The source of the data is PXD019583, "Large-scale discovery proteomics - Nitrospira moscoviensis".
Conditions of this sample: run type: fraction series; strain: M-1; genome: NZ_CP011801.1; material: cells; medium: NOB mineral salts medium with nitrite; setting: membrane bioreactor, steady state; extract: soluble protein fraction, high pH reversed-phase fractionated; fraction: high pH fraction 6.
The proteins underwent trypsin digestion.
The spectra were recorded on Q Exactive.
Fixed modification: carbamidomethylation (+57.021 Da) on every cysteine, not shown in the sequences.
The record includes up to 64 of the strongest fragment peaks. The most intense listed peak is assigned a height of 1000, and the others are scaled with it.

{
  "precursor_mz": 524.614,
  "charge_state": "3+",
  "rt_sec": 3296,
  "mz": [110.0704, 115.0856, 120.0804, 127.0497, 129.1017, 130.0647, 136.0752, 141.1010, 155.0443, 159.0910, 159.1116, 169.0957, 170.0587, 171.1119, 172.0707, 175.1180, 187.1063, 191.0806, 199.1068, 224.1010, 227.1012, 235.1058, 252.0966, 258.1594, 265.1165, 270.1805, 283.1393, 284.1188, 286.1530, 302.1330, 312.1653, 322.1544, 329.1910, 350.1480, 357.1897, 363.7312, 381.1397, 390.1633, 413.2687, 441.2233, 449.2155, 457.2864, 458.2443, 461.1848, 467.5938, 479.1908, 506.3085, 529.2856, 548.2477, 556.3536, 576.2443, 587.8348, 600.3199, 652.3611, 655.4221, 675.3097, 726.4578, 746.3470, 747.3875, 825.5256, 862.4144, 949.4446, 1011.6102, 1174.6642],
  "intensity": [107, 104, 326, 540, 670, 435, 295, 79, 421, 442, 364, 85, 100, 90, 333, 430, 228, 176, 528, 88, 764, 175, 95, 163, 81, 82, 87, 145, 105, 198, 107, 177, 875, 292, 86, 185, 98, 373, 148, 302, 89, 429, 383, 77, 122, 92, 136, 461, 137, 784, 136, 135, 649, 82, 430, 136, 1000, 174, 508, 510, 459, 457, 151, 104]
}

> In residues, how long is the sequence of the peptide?
Its length is 14 residues.

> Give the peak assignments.
Y immonium at 136.08, b2-NH3+ at 155.04, W immonium at 159.09, b2+ at 172.07, y1+ at 175.12, b3-NH3+ at 252.10, internal VAV at 270.18, y3-NH3+ at 312.17, y3+ at 329.19, internal WVA at 357.19, y7++ at 363.73, b4-NH3+ at 381.14, internal PEY at 390.16, y8++ at 413.27, internal YWV at 449.22, y4+ at 457.29, y12+++ at 467.59, internal EYW at 479.19, y9++ at 506.31, y5+ at 556.35, internal PEYW at 576.24, y10++ at 587.83, y11++ at 652.36, y6+ at 655.42, internal PEYWV at 675.31, y7+ at 726.46, internal PEYWVA at 746.35, y8+ at 825.53, y9+ at 1011.61, y10+ at 1174.66

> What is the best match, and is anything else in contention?
GNPEYWVAVVKPGR
Estimated confidence: very strong